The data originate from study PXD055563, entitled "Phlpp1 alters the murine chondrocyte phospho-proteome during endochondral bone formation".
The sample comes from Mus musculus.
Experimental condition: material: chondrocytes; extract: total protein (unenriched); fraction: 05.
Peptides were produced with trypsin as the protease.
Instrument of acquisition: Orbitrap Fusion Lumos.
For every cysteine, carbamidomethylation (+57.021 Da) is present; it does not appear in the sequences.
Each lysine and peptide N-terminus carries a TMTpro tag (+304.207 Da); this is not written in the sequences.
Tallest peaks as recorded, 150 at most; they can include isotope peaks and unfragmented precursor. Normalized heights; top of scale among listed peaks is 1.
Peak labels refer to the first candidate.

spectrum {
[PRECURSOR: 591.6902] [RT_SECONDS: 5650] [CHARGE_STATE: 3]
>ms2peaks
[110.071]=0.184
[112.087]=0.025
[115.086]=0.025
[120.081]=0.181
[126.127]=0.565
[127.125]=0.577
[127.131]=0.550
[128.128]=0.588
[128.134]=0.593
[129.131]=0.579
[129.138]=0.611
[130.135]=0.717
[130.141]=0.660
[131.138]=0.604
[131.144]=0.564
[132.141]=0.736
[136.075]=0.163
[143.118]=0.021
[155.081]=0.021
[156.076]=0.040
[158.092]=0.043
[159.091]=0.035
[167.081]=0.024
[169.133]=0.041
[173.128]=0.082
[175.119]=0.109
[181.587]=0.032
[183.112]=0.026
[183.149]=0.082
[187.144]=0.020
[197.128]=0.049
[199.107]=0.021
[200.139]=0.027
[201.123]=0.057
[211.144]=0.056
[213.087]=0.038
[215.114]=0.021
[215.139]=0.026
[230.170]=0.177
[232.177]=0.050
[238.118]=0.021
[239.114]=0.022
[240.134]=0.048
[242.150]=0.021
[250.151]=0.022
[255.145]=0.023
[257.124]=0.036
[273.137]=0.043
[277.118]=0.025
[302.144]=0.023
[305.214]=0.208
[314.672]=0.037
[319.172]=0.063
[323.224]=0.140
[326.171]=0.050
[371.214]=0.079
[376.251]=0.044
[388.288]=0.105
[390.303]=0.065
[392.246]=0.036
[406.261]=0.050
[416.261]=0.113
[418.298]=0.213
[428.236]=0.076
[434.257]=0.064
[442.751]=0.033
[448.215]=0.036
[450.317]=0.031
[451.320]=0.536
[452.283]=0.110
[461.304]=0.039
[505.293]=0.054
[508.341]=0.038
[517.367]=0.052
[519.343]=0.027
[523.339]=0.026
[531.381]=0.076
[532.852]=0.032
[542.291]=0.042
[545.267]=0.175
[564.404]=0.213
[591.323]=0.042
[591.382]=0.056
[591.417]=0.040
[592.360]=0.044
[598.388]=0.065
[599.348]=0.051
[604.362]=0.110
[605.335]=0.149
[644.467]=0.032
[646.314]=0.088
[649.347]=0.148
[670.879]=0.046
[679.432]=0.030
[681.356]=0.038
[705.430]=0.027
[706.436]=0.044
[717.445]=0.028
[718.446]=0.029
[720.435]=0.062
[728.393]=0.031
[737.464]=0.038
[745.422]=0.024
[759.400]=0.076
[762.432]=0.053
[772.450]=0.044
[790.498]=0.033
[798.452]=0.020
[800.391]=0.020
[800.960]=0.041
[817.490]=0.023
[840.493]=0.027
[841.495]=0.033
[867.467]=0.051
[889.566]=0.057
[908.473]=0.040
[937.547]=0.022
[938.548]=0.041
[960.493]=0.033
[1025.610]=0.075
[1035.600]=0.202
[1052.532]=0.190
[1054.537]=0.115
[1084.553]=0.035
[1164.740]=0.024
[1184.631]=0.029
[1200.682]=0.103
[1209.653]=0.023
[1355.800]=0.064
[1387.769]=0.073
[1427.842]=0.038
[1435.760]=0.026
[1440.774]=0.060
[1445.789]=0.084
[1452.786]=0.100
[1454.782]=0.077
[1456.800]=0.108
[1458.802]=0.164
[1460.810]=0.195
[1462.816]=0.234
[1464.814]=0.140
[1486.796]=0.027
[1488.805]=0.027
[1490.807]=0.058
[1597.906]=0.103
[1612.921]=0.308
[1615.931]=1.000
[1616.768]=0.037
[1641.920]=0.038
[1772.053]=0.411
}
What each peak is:
- 112.09: R-NH3 immonium
- 120.08: F immonium
- 126.13: reporter ion
- 127.13: reporter ion
- 127.13: reporter ion
- 128.13: reporter ion
- 128.13: reporter ion
- 129.13: reporter ion
- 129.14: reporter ion
- 130.14: reporter ion
- 130.14: reporter ion
- 131.14: reporter ion
- 131.14: reporter ion
- 132.14: reporter ion
- 305.21: cleaved tag
- 442.75: b4++
- 451.32: y1
- 452.28: b1
- 523.34: y6++
- 564.40: y2
- 599.35: b2
- 605.34: b7++
- 679.43: y3
- 728.39: b3
- 867.47: b4-NH3
- 889.57: y5
- 1209.65: b7
ID: FFERPLDLK (fairly confident, 90%)
Molecular formula: C72[13C]14H135N15[15N]4O20
Monoisotopic mass: 1772.0482 Da
Error: +0.3 ppm
Share of listed intensity explained: 50%
Backbone bonds with an ion: 7 of 8
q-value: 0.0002
Neutral mass: 1772.049 Da
Order taken from the database: P5-L6
Likely co-fragmented peptide: LYRPPPVLDALGR (3+, m/z 591.02): y1 175.12, y4 416.26, b3 737.46, y8 840.49, y9 937.55, b9 1355.80